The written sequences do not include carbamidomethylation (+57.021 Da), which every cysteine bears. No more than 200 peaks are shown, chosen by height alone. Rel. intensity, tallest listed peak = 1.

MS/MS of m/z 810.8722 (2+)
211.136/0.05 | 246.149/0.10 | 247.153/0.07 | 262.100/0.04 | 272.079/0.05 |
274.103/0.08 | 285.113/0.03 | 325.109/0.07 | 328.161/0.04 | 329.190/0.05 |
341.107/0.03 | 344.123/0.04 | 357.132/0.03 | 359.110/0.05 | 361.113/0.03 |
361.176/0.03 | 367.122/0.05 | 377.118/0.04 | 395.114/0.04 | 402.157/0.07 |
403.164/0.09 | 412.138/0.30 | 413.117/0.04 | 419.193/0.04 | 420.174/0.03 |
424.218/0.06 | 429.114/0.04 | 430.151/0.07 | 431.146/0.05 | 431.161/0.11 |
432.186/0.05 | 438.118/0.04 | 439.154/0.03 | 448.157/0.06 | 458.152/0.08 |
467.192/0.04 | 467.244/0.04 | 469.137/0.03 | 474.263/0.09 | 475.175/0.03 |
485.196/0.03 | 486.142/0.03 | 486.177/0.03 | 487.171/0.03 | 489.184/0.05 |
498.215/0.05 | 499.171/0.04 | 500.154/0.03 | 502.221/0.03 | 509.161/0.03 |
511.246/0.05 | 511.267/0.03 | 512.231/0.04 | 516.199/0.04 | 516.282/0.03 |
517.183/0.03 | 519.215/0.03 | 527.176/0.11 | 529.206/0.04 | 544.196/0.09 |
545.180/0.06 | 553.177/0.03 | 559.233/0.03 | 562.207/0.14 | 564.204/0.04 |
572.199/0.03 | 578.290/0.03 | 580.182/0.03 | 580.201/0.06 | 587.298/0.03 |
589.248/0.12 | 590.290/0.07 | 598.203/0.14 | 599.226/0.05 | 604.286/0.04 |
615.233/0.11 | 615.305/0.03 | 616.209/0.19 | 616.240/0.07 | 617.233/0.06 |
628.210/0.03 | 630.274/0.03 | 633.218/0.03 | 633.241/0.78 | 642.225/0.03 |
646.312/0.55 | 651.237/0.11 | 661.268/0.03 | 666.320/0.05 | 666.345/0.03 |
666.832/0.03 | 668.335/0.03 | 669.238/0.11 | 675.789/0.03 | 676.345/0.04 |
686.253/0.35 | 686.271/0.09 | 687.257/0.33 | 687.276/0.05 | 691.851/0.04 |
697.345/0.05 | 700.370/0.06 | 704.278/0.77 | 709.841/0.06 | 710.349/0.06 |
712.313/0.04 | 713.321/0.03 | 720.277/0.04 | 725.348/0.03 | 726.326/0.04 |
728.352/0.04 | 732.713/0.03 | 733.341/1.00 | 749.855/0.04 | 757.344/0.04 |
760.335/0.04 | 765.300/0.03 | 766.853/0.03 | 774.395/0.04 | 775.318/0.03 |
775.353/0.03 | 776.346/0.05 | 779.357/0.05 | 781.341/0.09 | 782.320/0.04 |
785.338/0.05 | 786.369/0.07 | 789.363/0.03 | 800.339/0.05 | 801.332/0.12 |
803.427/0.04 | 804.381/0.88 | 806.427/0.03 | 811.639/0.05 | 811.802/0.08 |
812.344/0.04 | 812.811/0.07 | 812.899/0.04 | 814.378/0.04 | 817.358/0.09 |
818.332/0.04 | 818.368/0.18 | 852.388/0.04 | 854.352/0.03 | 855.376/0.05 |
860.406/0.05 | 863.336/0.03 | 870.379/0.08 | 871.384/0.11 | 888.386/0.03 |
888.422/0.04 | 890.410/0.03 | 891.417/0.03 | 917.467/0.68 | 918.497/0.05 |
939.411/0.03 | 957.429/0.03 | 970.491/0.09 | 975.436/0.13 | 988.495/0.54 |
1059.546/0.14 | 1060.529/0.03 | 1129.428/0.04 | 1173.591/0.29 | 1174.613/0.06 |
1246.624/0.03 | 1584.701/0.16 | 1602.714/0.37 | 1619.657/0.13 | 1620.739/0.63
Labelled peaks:
246.15 → y2+
361.18 → y3+
474.26 → y4+
646.31 → y6+
733.34 → y7+
804.38 → y8+
917.47 → y9+
988.50 → y10+
1059.55 → y11+
1173.59 → y12+
587.30 → y12++
666.32 → y14++
709.84 → y15++
448.16 → b5+
562.21 → b6+
633.24 → b7+
704.28 → b8+
817.36 → b9+
888.39 → b10+
975.44 → b11+
786.37 → y8-H2O+
970.49 → y10-H2O+
578.29 → y12-H2O++
359.11 → b4-H2O+
430.15 → b5-H2O+
544.20 → b6-H2O+
545.18 → b6-NH3+
615.23 → b7-H2O+
616.21 → b7-NH3+
686.27 → b8-H2O+
800.34 → b9-NH3+
870.38 → b10-H2O+
871.38 → b10-NH3+
957.43 → b11-H2O+
262.10 → a3+
789.36 → a9+
860.41 → a10+
1620.74 → prec+
328.16 → int(ANAA)
616.24 → b7-H2O+ isotope
687.28 → b8-H2O+ isotope
710.35 → y15++ isotope
Candidate: DSSSANAALASGDLDAR
Confidence: secure
Competing matches: n/a
Chemical formula: C63H105N21O29 | Theoretical neutral mass: 1619.7387 Da | Explained intensity: 54% | Bonds covered: 12 of 16 | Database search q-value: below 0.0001 | Neutral mass: 1619.730 Da | Stretches of unproven order: D1-S2, S4-A5, G12-D13, A16-R17

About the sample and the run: Enzymatic digestion was performed using trypsin.